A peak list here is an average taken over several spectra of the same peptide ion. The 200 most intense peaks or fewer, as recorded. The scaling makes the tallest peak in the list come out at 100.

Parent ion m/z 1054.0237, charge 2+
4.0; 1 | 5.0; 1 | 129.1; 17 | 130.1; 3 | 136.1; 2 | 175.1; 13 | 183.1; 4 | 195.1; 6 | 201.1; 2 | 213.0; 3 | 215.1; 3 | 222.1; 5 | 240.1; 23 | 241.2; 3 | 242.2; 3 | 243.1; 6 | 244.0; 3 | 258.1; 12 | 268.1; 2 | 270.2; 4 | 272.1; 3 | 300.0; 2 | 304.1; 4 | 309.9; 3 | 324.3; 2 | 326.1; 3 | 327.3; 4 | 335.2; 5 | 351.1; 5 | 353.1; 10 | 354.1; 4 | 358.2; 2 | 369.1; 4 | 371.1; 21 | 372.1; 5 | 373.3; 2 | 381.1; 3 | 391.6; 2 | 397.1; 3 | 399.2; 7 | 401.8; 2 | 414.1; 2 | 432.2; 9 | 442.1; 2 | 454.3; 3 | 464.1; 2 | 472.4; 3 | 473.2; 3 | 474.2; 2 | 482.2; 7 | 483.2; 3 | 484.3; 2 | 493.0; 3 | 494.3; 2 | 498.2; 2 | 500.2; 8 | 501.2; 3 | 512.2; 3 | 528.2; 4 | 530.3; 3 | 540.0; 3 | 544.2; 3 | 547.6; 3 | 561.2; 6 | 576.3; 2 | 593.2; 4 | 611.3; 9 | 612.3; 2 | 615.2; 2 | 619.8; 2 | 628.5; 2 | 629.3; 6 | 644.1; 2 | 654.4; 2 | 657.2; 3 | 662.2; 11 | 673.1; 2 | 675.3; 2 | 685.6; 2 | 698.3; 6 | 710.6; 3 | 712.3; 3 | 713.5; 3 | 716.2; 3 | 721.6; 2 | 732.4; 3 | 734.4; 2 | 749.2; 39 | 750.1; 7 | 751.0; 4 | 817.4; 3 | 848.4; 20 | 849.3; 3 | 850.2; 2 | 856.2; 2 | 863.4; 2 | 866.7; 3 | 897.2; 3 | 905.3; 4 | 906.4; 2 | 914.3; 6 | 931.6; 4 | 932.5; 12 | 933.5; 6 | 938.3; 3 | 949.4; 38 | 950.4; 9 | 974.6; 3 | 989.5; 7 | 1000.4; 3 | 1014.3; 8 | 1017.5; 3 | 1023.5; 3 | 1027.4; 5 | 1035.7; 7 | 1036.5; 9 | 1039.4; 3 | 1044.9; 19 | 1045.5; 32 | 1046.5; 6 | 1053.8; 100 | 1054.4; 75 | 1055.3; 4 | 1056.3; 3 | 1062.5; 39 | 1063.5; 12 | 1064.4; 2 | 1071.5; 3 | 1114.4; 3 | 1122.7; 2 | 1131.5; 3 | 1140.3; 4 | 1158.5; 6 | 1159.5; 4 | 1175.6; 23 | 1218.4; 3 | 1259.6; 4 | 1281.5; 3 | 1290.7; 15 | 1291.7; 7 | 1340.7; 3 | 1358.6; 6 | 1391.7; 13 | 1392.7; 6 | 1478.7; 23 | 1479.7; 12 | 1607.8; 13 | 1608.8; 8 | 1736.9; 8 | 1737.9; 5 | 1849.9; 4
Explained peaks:
175.1	y1
304.1	y2
432.2	y3
561.2	y4
662.2	y5
749.2	y6
848.4	y7
949.4	y8
1062.5	y9
1175.6	y10
1290.7	y11
1391.7	y12
1478.7	y13
1607.8	y14
1736.9	y15
1849.9	y16
989.5	y17++
258.1	b2
371.1	b3
500.2	b4
629.3	b5
716.2	b6
817.4	b7
932.5	b8
1158.5	b10
1259.6	b11
1358.6	b12
414.1	y3-H2O
544.2	y4-NH3
732.4	y6-NH3
240.1	b2-H2O
353.1	b3-H2O
482.2	b4-H2O
611.3	b5-H2O
698.3	b6-H2O
914.3	b8-H2O
1027.4	b9-H2O
1340.7	b12-H2O
472.4	a4
1017.5	a9
1044.9	p-H2O++
372.1	b3 isotope
501.2	b4 isotope
750.1	y6 isotope
849.3	y7 isotope
933.5	b8 isotope
950.4	y8 isotope
1063.5	y9 isotope
1159.5	b10 isotope
1291.7	y11 isotope
1392.7	y12 isotope
1479.7	y13 isotope
1608.8	y14 isotope
1737.9	y15 isotope
Top hit: EKLEESTDILTVSTEQER
ID confidence: firm
Mods: none
Chemical formula: C87H147N23O37
Calculated monoisotopic mass: 2106.0328 Da
Intensity explained: 52%
Cleavages seen: 17 of 17
Residues the ladder does not order: none

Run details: The analysed material came from Zea mays. Precursor fragmentation: HCD. Low-resolution MS/MS; allow 0.5 m/z on fragment masses.